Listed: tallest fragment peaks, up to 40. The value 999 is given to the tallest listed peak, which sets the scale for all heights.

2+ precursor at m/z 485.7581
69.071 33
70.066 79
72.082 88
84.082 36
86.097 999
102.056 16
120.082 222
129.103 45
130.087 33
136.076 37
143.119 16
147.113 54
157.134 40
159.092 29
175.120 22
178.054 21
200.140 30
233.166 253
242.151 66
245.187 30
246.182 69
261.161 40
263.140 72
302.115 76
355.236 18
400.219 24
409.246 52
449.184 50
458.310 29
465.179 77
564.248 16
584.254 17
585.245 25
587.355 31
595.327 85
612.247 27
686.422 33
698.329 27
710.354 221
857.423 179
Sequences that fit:
1. IFDWYVK 99%
PTMs: none
Chemical formula: C50H67N9O11
Monoisotopic mass: 969.4960 Da
Error: +5.8 ppm
Bond coverage: 6 of 6
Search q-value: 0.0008
Observed mass: 969.502 Da
Order not fixed by the main ion series: none
Interpreted peaks:
immonium V 72.082
immonium K-NH3 84.082
immonium L/I 86.097
immonium F 120.082
y(1)-H2O 129.103
y(1)-NH3 130.087
immonium Y 136.076
y(1) 147.113
immonium W 159.092
a(2) 233.166
y(2) 246.182
b(2) 261.161
int YV 263.140
int DW 302.115
y(3) 409.246
int FDW 449.184
int DWY 465.179
int DWYV 564.248
y(4) 595.327
int FDWY 612.247
y(5) 710.354
y(6) 857.423

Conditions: The proteins had been digested by trypsin. The instrument in this experiment was Q Exactive; ions were fragmented by HCD.